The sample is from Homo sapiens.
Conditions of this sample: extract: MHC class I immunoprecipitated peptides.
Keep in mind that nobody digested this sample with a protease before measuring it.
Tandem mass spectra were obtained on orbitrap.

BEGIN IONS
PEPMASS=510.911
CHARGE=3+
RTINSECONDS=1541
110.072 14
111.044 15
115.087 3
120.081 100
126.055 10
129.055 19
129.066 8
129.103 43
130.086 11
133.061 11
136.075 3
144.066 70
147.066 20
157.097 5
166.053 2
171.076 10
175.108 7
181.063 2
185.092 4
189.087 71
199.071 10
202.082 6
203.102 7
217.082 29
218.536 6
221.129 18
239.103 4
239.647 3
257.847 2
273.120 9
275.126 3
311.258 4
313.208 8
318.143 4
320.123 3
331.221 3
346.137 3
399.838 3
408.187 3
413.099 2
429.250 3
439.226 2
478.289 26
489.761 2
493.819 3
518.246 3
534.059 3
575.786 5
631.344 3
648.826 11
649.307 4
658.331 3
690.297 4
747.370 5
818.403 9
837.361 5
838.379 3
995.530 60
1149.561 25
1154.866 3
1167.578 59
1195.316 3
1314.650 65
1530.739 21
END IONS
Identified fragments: 110.07 (imm. H) | 120.08 (imm. F) | 189.09 (a2) | 199.07 (b2-H2O) | 217.08 (b2) | 239.65 (y3^2) | 275.13 (int. HH) | 313.21 (int. RR) | 320.12 (int. FGD) | 346.14 (b3-H2O) | 478.29 (y3) | 518.25 (int. DHHK) | 648.83 (y10-H2O^2) | 649.31 (y10-NH3^2) | 995.53 (y7) | 1149.56 (y9-H2O) | 1167.58 (y9) | 1314.65 (y10)
Call: DTFGDHHKDRRF
Chance of being right: 90%
Chemical formula: C66H95N23O20
Theoretical neutral mass: 1529.7124 Da
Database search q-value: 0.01
Observed mass: 1529.711 Da
Residues the ladder does not order: D1-T2, G4-D5, H6-D9, R10-F12